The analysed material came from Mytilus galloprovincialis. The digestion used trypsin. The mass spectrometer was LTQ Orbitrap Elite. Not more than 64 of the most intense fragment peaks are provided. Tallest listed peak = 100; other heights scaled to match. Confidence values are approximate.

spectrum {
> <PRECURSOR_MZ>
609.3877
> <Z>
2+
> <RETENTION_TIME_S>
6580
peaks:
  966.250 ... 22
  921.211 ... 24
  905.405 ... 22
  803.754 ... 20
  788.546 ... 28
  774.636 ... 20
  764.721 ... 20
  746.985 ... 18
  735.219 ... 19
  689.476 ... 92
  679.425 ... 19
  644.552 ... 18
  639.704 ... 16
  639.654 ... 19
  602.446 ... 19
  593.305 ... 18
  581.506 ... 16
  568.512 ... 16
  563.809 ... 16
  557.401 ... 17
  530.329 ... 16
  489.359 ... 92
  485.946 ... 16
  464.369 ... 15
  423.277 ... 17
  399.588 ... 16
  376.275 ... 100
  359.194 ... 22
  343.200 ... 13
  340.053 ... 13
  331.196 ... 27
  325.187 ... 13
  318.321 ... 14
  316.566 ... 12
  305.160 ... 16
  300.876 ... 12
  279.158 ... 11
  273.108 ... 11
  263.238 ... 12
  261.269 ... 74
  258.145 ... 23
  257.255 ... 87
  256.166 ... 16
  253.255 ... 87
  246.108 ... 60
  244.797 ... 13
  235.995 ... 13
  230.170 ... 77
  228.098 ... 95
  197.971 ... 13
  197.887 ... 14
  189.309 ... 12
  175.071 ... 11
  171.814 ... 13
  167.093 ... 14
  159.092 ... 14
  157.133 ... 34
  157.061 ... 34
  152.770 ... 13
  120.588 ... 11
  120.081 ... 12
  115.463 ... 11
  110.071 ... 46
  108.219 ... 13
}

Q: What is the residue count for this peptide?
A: The peptide is 10 residues long.

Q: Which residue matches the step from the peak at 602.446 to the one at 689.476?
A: The separation is 87.030, consistent with serine (S) at residue mass 87.032.

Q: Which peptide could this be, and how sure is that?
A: SSAIAVSLIK(tmt) [99%]

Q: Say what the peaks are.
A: 157.061 -> b2-H2O+, 175.071 -> b2+, 228.098 -> b3-H2O+, 230.170 -> whole tag, 246.108 -> b3+, 256.166 -> int AIA, 258.145 -> int AVS, 331.196 -> a4+, 343.200 -> int SAIA, 359.194 -> b4+, 376.275 -> y1+, 489.359 -> y2+, 602.446 -> y3+, 689.476 -> y4+, 788.546 -> y5+

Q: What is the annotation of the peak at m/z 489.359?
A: Peak m/z 489.359 -> y2+: the last 2 residues (IK), charge 1+.

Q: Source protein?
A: Glycerol-3-phosphate dehydrogenase [NAD(+)] (MGAL_10B089656, A0A8B6H6J5), residues 112 to 121.

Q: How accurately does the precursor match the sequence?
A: The calculated value is m/z 609.3870, and the resulting error is +1.2 ppm.

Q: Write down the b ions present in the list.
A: b2, b3 and b4.